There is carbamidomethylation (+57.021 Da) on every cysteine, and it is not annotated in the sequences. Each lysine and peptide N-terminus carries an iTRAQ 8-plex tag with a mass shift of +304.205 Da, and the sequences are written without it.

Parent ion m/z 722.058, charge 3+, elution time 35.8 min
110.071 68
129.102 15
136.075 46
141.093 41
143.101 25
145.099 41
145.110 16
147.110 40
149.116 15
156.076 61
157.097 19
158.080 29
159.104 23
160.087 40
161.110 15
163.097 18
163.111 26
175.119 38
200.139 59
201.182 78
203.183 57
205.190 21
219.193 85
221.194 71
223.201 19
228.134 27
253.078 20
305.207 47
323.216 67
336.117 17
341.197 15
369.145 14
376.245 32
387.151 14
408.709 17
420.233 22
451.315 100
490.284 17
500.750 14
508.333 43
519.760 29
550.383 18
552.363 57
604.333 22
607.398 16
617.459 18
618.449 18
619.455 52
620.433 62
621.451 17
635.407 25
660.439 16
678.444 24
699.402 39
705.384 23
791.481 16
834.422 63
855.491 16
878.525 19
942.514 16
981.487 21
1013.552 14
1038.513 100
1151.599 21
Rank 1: ANNTEFGLASGVM(ox)TK
Assignment confidence: high
Mods: oxidation on M13; Theoretical neutral mass: 2163.1455 Da; Explained intensity: 27%; Bond coverage: 13 of 14; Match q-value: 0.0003; Species: Penaeus vannamei; Precursor neutral mass: 2163.152 Da; Order taken from the database: G11-V12
What each peak is:
451.315,y1+
552.363,y2+
699.402,y3+
855.491,y5+
942.514,y6+
1013.552,y7+
376.245,b1+
490.284,b2+
604.333,b3+
705.384,b4+
834.422,b5+
981.487,b6+
1038.513,b7+
1151.599,b8+
341.197,y3-H2O++
878.525,y6-CH4SO+

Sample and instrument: This one is from Penaeus vannamei. Conditions of this sample: material: hepatopancreas; treatment: white spot syndrome virus infection; time: 12 h post infection. Cleaved with trypsin. Acquired on Q Exactive HF.